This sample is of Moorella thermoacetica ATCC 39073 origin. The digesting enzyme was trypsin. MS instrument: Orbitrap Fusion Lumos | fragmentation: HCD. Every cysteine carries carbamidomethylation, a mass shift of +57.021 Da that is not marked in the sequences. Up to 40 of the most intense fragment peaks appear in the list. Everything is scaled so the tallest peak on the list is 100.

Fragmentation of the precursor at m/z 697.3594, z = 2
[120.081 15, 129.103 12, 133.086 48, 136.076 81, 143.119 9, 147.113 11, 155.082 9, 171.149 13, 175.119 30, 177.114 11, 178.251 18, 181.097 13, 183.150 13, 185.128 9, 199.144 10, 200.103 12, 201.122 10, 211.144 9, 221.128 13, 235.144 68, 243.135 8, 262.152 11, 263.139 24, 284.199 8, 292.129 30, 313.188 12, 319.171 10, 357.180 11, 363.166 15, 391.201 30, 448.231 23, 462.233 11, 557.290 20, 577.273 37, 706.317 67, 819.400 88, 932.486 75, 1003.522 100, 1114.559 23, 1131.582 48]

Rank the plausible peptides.
VYQALLEEWSR
Assignment confidence: 0.99

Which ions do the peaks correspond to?
* 175.119 = y1
* 262.152 = y2
* 448.231 = y3
* 577.273 = y4
* 706.317 = y5
* 819.400 = y6
* 932.486 = y7
* 1003.522 = y8
* 1131.582 = y9
* 263.139 = b2
* 391.201 = b3
* 462.233 = b4
* 557.290 = y9-H2O++
* 1114.559 = b9-H2O
* 235.144 = a2
* 185.128 = AL internal
* 200.103 = QA internal
* 243.135 = LE internal
* 292.129 = YQ internal
* 313.188 = QAL internal
* 363.166 = YQA internal
* 136.076 = Imm-Y

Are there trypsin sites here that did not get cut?
None were missed.